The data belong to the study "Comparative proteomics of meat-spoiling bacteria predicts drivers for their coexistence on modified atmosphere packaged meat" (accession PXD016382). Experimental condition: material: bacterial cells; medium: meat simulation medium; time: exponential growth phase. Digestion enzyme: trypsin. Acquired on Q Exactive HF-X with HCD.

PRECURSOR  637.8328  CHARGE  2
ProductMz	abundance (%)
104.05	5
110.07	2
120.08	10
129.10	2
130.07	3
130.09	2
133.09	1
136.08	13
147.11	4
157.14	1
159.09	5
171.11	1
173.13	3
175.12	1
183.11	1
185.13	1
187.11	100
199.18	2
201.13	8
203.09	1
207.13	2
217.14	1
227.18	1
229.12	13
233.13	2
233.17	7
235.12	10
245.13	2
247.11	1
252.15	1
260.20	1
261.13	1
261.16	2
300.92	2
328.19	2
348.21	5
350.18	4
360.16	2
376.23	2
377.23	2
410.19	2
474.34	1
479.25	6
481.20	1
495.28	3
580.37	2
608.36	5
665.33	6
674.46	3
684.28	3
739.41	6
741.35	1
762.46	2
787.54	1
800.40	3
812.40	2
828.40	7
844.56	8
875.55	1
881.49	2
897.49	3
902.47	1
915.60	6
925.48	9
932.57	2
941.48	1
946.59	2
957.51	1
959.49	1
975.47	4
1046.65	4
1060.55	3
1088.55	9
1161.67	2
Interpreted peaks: y2 (187.11), y3 (350.18), b2 (261.16), b4 (495.28), b5 (608.36), b6 (739.41), b7 (925.48), b8 (1088.55), a2 (233.17), a7 (897.49), a8 (1060.55), PH-CO internal (207.13), LM-CO internal (217.14), YP-CO internal (233.13), PH internal (235.12), LM internal (245.13), YP internal (261.13), LPH internal (348.21), PHLM internal (479.25), MWY internal (481.20), PHLMW internal (665.33), PHLMWY internal (828.40), imm. M (104.05), imm. H (110.07), imm. F (120.08), imm. Y (136.08), imm. W (159.09)
Interpretation: FLPHLMWYPA
Probability correct: 0.98
Modifications: none
Calculated monoisotopic mass: 1273.6318 Da
Cleavages seen: 6 of 9
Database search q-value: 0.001